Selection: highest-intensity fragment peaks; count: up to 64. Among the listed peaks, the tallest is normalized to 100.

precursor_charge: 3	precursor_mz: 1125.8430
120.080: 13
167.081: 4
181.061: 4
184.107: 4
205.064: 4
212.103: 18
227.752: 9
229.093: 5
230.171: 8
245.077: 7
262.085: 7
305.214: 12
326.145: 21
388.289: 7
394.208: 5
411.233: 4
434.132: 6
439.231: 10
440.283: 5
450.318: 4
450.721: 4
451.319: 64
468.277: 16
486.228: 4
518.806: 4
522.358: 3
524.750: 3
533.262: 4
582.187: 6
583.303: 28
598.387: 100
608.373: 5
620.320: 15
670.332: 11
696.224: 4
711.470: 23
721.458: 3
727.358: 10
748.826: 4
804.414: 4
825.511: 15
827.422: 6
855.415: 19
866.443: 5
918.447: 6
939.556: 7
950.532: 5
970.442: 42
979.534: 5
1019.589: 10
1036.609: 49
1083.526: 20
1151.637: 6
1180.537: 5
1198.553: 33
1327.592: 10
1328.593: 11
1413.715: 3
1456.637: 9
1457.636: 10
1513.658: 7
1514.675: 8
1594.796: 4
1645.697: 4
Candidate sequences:
#1 [+304.2071]-YDSGQDLDEEGMNM[+15.9949]GDFDPNNIFK[+304.2071] (prob. 0.55)
#2 [+304.2071]-YDSGQDLDEEGM[+15.9949]NMGDFDPNNIFK[+304.2071] (prob. 0.40)
Taxon: Homo sapiens
Fragment annotation under the best match: 598.387 y2; 451.319 y1; 1036.609 y6; 970.442 b6; 1198.553 b8; 583.303 b2; 711.470 y3; 326.145 PNN internal; 1083.526 b7; 855.415 b5; 212.103 PN internal; 468.277 b1; 825.511 y4; 120.080 imm. F; 305.214 tag ion; 670.332 b3; 1328.593 b9 13C; 1457.636 b10 13C; 727.358 b4; 439.231 PNNI internal; 1019.589 y6-NH3; 1327.592 b9; 1456.637 b10; 245.077 DE internal; 262.085 NM[+15.9949] internal; 1513.658 b11; 939.556 y5; 1151.637 y7; 434.132 NM[+15.9949]GD internal; 827.422 a5; 229.093 NN internal; 440.283 a1; 1180.537 b8-H2O; 205.064 M[+15.9949]G internal; 518.806 y6++; 184.107 PN-CO internal

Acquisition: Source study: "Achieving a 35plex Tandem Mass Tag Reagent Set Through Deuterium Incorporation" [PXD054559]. This one is from Homo sapiens. Conditions of this sample: material: cells. Cleaved with trypsin. Fragmentation | HCD.